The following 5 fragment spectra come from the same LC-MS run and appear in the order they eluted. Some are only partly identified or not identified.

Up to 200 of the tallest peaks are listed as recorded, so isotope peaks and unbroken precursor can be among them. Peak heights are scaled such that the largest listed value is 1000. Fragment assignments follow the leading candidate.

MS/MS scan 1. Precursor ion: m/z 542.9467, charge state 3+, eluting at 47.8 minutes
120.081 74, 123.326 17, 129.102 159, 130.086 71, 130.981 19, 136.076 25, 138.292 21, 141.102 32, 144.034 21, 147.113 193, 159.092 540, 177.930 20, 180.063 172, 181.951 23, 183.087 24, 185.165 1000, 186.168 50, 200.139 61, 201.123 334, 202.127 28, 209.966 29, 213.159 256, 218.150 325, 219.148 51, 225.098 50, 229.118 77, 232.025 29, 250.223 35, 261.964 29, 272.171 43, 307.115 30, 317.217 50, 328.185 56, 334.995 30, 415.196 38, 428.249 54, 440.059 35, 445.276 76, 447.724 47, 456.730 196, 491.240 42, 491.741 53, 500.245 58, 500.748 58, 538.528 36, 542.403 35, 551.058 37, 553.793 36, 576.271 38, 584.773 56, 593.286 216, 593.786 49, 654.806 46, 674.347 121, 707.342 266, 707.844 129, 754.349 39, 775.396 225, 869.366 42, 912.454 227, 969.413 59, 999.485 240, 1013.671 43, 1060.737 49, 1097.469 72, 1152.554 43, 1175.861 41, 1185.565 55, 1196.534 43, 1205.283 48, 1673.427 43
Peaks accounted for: 185.165 [a2]; 159.092 [imm W]; 201.123 [y2-NH3]; 218.150 [y2]; 707.342 [y12++]; 213.159 [b2]; 999.485 [y9]; 912.454 [y8]; 775.396 [y7]; 593.286 [y10++]; 456.730 [y8++]; 147.113 [y1]; 129.102 [y1-H2O]; 707.844 [y12++ isotope]; 674.347 [y6]; 229.118 [int(ID)]; 445.276 [y4]; 130.086 [y1-NH3]; 200.139 [y2-H2O]; 500.245 [y9++]; 500.748 [y9++ isotope]; 584.773 [y10-NH3++]; 328.185 [b3]; 1185.565 [y10]; 428.249 [y4-NH3]; 491.741 [y9-H2O++ isotope]; 225.098 [int(SH)]; 317.217 [y3]; 186.168 [a2 isotope]; 593.786 [y10++ isotope]; 447.724 [y8-H2O++]; 491.240 [y9-H2O++]; 415.196 [int(DIW)]; 202.127 [y2-NH3 isotope]
Call: VIDIWSHTNDQVAK at M+1 [confident]
Elemental formula: C72H112N20O23; Calculated mass: 1624.8209 Da; Bonds covered: 11 of 13; Observed mass: 1625.818 Da (M+1 peak)

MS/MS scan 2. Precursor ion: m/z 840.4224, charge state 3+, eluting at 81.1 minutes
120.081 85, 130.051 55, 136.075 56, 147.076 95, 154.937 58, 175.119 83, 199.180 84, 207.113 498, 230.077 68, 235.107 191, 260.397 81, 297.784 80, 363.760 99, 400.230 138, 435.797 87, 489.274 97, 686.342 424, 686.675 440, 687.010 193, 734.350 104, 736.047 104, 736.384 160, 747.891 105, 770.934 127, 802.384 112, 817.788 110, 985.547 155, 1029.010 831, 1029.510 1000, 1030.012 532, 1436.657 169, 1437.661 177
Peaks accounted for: 1029.510 [y19++ isotope]; 1029.010 [y19++]; 1030.012 [y19++ 2nd isotope]; 207.113 [a2]; 235.107 [b2]; 1437.661 [y13 isotope]; 1436.657 [y13]; 400.230 [y4]; 120.081 [imm F]; 175.119 [y1]; 136.075 [imm Y]
Call: SFVGAPPAELIDYAYATSHQPGAR at M+1 [possible]
Observed mass: 2518.245 Da (M+1 peak)

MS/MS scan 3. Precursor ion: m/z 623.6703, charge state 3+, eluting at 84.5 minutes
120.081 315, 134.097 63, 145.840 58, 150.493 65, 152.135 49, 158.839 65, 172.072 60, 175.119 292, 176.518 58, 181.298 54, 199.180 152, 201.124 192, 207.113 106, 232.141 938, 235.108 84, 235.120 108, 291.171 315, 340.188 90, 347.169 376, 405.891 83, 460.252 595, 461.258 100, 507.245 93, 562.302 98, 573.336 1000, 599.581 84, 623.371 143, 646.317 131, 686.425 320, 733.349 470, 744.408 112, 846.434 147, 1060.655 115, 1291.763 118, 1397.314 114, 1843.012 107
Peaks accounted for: 573.336 [y5]; 232.141 [y2]; 460.252 [y4]; 347.169 [y3]; 686.425 [y6]; 120.081 [imm F]; 175.119 [y1]; 201.124 [a2]; 744.408 [b7-H2O]; 235.120 [int(PH)]; 207.113 [int(SF-CO)]; 461.258 [y4 isotope]; 562.302 [b5]; 235.108 [int(SF)]
Call: EVPHVLSFGSELILDGR at M+1 [probable]
Elemental formula: C84H134N22O26; Calculated mass: 1866.9840 Da; Bonds covered: 7 of 16; Observed mass: 1867.989 Da (M+1 peak)

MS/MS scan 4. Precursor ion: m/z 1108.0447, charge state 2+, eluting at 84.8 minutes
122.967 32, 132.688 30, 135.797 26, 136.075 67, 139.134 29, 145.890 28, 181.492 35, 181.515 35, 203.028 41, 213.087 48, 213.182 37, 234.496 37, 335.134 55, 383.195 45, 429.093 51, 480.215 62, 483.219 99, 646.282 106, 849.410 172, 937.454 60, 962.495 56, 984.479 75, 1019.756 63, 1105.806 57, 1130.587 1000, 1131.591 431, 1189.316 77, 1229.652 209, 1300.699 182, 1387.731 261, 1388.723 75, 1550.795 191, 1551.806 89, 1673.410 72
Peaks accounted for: 1130.587 [y10]; 1131.591 [y10 isotope]; 1387.731 [y13]; 1229.652 [y11]; 1550.795 [y14]; 1300.699 [y12]; 849.410 [y7]; 646.282 [b6-H2O]; 483.219 [b5-H2O]; 1551.806 [y14 isotope]; 1388.723 [y13 isotope]; 136.075 [imm Y]; 962.495 [y8]; 335.134 [int(NGY)]; 213.087 [b2-H2O]
Call: ETVNGYYSAVPAIVQQTMDK at M+1 [probable]
Elemental formula: C97H152N24O33S; Calculated mass: 2213.0674 Da; Bonds covered: 7 of 19; Observed mass: 2214.075 Da (M+1 peak)

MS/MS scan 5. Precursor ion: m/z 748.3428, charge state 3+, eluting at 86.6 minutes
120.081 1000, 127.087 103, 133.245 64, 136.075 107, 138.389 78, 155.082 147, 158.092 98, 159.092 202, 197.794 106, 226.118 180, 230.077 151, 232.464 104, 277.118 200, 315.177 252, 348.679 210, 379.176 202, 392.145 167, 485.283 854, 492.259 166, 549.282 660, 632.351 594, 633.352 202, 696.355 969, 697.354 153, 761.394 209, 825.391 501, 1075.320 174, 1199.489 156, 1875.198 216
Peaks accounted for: 120.081 [imm F]; 696.355 [y6]; 485.283 [y5-CH4SO]; 549.282 [y5]; 632.351 [y6-CH4SO]; 825.391 [y7]; 315.177 [y3-CH4SO]; 348.679 [y6++]; 761.394 [y7-CH4SO]; 379.176 [y3]; 159.092 [imm W]; 633.352 [y6-CH4SO isotope]; 277.118 [int(FE)]; 226.118 [b3]; 392.145 [int(FED)]; 492.259 [y4]; 697.354 [y6 isotope]; 230.077 [int(DN)]; 155.082 [b2]; 127.087 [a2]; 158.092 [y1-NH3]
Call: GPAWNNSLFEDNAEFGLGM[Oxidation]R at M+2 [probable]
Elemental formula: C98H141N27O32S; Calculated mass: 2239.9957 Da; Bonds covered: 7 of 19; Observed mass: 2242.007 Da (M+2 peak)

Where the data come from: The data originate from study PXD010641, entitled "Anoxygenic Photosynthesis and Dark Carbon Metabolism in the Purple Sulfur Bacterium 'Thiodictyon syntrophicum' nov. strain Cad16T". The sample was taken from Candidatus Thiodictyon syntrophicum str. Cad16. Cell pellets lysed in sodium deoxycholate, sonicated, digested with iST kit; nanoLC C18 column, Q Exactive DDA, label-free quantification with MaxQuant. Enzymatic digestion was performed using trypsin. Fragmentation by HCD; spectra measured on Q Exactive.